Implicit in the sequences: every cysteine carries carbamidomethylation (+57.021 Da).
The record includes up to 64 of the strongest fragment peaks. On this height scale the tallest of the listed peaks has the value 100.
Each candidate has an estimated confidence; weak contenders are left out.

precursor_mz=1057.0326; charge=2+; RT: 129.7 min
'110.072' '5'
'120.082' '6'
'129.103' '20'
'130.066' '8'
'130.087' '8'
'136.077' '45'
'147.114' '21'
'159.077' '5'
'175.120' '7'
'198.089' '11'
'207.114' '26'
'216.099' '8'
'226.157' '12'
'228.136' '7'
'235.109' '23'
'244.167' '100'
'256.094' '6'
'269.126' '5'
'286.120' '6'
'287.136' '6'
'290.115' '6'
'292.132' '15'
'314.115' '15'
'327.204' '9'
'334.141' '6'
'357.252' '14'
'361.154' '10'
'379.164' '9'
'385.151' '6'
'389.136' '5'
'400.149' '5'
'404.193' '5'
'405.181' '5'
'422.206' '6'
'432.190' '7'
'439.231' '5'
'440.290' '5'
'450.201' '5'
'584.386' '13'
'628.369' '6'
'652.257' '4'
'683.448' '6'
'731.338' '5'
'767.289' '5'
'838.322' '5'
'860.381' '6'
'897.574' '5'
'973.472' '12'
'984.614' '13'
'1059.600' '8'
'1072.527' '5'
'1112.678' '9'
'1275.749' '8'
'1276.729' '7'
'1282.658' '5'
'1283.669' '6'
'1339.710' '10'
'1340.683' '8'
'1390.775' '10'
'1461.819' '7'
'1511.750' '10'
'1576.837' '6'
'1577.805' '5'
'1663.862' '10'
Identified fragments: 244.17 y2 | 136.08 imm. Y | 207.11 a2 | 235.11 b2 | 147.11 y1 | 129.10 y1-H2O | 292.13 b3 | 357.25 y3 | 984.61 y9 | 584.39 y5 | 226.16 y2-H2O | 198.09 QS-H2O internal | 1390.78 y12 | 1663.86 y15 | 361.15 b4-H2O | 1112.68 y10 | 327.20 LVN internal | 379.16 b4 | 130.09 y1-NH3 | 216.10 QS internal | 1275.75 y11 | 1461.82 y13 | 432.19 b5-H2O | 228.14 NL internal | 1576.84 y14 | 422.21 a5 | 683.45 y6 | 159.08 SA internal | 838.32 b9 | 440.29 LVNL internal | 450.20 b5 | 897.57 y8 | 389.14 SDAD internal | 652.26 b7
Ranking:
  AYGSASDADYQSTLVNLIPK (99%)
Modifications: none
Calculated monoisotopic mass: 2112.0375 Da
Mass error: +6.2 ppm
Explained intensity: 70%
Bond coverage: 16 of 19
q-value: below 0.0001
Observed mass: 2112.051 Da
Stretches of unproven order: A1-Y2, T13-L14, N16-L17

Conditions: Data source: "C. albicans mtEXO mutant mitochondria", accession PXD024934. Taxonomy: Candida albicans. Experimental condition: material: isolated mitochondria; extract: FASP trypsin digest. The protease used was trypsin. Mass spectrometer LTQ Orbitrap Elite, fragmentation HCD.